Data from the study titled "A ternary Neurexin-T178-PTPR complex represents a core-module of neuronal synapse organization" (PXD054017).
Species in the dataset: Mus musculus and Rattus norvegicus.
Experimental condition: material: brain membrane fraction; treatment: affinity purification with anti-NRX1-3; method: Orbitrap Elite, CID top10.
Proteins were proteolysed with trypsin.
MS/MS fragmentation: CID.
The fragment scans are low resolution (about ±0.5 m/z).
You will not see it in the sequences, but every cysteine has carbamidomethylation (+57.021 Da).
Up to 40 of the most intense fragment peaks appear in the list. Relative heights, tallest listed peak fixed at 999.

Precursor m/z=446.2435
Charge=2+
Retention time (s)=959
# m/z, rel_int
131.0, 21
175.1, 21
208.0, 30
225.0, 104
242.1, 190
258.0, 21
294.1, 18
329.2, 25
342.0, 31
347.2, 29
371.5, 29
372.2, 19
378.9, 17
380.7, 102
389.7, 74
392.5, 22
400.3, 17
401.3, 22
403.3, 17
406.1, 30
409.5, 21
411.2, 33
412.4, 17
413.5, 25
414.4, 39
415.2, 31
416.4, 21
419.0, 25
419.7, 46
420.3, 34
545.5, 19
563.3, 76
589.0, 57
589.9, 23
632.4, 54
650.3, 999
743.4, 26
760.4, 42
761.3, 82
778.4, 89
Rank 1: IQSSESLK
Est. probability: 99%
Lower-ranked matches: none close
Formula: C37H66N10O15
Calculated mass: 890.4709 Da
Precursor mass error: +1.7 ppm
Residues whose order the peaks leave open: S4-E5, S6-K8
Identified fragments: 650.3 is y6, 242.1 is b2, 225.0 is b2-NH3, 380.7 is y7-H2O++, 778.4 is y7, 761.3 is y7-NH3, 563.3 is y5, 389.7 is y7++, 760.4 is y7-H2O, 347.2 is y3